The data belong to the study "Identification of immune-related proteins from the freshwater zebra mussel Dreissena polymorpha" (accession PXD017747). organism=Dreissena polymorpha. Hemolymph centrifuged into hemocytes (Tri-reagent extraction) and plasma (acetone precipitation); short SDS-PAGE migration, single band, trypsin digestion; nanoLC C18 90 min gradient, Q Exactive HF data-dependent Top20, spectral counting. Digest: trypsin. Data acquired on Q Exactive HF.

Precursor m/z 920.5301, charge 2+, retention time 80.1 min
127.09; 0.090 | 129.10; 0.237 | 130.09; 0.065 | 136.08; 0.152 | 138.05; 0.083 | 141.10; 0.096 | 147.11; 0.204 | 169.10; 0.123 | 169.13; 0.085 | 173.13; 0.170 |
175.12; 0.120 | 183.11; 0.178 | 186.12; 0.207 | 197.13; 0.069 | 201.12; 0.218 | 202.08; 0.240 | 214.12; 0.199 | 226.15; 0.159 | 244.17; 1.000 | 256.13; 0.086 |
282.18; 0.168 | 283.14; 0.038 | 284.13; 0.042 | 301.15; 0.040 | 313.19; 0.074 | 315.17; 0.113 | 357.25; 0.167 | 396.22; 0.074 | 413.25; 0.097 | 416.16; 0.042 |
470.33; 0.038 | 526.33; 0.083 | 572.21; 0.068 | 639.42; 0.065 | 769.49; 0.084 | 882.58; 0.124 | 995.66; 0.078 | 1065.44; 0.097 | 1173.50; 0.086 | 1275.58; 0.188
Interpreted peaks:
147.11 y1
244.17 y2
357.25 y3
470.33 y4
769.49 y6
882.58 y7
995.66 y8
201.12 b2
129.10 y1-H2O
130.09 y1-NH3
226.15 y2-H2O
183.11 b2-H2O
282.18 b3-H2O
396.22 b4-H2O
173.13 a2
186.12 VN-CO internal
202.08 NS internal
214.12 VN internal
283.14 VNS-H2O internal
301.15 VNS internal
315.17 TVN internal
413.25 LQK(+43.01) internal
526.33 LLQK(+43.01) internal
Best match: VTVNSENTLLQK(+43.01)LIPK
Probability correct: 0.85
Could also be: anything else (prob. 0.15)
Modified residues: carbamylation on K12
Monoisotopic mass: 1839.0466 Da
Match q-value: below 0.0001